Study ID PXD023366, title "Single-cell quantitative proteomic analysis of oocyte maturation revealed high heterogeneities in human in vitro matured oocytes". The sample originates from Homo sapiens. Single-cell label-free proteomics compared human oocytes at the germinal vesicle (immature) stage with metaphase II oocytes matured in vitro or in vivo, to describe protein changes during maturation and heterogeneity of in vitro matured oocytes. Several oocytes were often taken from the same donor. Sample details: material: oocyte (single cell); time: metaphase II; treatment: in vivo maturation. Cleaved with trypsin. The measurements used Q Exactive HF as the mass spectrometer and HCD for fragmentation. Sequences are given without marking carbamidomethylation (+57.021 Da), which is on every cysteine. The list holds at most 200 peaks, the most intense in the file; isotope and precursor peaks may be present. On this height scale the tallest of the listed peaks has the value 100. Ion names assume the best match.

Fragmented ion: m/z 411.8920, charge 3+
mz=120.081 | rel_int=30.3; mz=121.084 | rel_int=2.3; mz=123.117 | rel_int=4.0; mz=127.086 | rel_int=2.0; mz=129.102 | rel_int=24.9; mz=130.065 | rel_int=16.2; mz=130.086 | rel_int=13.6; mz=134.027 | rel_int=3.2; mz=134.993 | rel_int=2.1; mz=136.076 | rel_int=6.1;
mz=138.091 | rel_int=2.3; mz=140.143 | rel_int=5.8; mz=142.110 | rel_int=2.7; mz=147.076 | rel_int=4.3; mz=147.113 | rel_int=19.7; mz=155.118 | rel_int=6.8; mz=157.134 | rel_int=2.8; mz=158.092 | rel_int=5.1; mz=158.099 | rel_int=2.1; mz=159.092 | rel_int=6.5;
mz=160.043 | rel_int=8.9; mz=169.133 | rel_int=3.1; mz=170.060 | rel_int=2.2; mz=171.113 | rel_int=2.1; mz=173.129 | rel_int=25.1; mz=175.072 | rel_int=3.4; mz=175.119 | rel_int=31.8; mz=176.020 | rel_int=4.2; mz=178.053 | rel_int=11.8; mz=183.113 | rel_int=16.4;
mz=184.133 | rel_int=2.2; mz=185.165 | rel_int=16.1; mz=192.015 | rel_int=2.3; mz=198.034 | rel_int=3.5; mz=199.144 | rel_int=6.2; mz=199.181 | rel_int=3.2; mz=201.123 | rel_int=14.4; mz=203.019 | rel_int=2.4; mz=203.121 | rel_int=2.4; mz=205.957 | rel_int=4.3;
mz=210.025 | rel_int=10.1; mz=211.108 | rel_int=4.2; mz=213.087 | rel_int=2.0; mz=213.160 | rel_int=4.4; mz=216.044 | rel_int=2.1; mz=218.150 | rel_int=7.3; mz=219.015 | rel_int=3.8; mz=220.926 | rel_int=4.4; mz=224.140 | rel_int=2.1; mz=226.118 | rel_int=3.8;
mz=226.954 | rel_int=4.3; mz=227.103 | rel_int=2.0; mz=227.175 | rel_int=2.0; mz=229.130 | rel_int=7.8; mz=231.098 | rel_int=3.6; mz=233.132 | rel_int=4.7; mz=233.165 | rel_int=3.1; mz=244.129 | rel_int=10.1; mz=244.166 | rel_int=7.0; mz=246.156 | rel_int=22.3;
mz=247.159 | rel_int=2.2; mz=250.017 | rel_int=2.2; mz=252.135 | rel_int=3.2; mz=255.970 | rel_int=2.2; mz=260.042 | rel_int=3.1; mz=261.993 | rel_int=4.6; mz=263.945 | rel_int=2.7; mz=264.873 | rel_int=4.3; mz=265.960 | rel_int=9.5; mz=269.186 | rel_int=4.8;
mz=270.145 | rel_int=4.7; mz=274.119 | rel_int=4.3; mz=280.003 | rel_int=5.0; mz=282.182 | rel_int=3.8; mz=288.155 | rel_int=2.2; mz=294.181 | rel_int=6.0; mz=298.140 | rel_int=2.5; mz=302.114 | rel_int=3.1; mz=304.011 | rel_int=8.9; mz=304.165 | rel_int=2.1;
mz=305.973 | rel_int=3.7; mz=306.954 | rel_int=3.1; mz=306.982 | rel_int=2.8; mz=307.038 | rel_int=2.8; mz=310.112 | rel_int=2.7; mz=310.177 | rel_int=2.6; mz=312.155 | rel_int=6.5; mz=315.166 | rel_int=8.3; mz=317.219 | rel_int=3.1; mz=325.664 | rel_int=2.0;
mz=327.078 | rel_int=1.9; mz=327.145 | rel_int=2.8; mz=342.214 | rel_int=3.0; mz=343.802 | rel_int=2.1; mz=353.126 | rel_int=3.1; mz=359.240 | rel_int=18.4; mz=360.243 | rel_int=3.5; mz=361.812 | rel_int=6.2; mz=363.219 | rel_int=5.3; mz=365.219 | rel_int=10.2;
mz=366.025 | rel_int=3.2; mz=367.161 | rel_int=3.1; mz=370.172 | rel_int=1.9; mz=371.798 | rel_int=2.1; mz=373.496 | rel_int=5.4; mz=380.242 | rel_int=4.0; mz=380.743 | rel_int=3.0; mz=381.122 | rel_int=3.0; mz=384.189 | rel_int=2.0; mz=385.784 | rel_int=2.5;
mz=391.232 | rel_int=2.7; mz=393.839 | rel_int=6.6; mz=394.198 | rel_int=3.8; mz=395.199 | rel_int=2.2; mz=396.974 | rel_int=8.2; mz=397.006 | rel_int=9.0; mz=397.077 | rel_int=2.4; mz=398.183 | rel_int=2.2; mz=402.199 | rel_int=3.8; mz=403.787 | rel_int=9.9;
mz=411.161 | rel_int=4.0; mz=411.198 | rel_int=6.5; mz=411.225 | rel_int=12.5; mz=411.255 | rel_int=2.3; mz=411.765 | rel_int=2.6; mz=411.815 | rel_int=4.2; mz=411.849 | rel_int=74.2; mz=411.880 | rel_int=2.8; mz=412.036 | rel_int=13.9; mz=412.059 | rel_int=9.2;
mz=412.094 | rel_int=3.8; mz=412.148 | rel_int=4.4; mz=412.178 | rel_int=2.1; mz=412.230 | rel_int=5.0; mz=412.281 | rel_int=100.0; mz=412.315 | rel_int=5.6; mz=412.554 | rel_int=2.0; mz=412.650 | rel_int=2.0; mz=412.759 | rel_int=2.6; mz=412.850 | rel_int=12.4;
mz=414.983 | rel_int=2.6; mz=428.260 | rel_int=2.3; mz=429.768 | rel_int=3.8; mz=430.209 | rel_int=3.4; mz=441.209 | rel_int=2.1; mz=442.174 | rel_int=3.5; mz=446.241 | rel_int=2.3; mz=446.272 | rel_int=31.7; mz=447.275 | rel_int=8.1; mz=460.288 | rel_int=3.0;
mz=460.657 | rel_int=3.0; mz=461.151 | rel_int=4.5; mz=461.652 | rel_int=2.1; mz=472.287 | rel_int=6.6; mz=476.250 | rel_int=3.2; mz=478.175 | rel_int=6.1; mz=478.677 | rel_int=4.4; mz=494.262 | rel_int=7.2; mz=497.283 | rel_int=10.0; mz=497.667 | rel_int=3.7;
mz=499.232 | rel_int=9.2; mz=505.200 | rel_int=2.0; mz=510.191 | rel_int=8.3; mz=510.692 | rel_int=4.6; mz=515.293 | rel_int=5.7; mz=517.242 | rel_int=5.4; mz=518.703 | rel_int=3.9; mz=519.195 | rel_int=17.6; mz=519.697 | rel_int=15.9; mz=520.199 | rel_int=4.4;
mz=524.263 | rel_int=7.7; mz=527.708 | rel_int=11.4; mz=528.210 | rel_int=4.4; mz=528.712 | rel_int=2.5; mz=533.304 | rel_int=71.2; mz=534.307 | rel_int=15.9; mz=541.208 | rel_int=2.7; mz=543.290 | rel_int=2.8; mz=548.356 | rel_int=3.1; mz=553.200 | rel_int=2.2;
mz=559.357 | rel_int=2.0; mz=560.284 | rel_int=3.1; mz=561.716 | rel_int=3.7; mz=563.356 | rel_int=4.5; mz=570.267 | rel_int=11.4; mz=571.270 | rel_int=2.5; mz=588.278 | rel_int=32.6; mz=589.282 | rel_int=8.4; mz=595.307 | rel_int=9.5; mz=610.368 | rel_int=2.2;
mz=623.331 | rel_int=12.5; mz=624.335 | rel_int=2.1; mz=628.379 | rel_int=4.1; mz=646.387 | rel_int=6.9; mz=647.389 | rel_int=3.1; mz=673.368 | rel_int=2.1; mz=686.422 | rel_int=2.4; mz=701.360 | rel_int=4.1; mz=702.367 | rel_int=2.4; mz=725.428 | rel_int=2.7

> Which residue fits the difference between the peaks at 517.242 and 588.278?
Taking the difference yields 71.036, in agreement with alanine (A), residue mass 71.037.

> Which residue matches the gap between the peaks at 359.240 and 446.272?
The two peaks differ by 87.032; this matches serine (S), residue mass 87.032.

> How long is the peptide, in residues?
It contains 11 residues.

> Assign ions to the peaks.
y5 = 533.304; b5 = 588.278; y1 = 175.119; y4 = 446.272; y2 = 246.156; y3 = 359.240; y5 isotope = 534.307; b5-H2O = 570.267; b2 = 244.129; b4-H2O = 499.232; b5 isotope = 589.282; y4 isotope = 447.275; y2-NH3 = 229.130; y6 = 646.387; immonium W = 159.092; y5-H2O = 515.293; b4 = 517.242; y1-NH3 = 158.092; int LSS-H2O = 270.145; b6 = 701.360; y6-H2O = 628.379; b2-H2O = 226.118; y3 isotope = 360.243; b3 = 430.209; a5 = 560.284; y6 isotope = 647.389; y3-NH3 = 342.214; b5-H2O isotope = 571.270; b6 isotope = 702.367; y4-H2O = 428.260; int LSS = 288.155; y2 isotope = 247.159; a6 = 673.368; b2-NH3 = 227.103

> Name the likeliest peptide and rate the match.
KDWSALSSLAR (0.99)

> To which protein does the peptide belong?
Ladinin-1 (LAD1, O00515), residues 6 to 16.

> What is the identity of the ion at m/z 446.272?
That's y4 at m/z 446.272, in other words the last 4 residues (SLAR), charge 1+.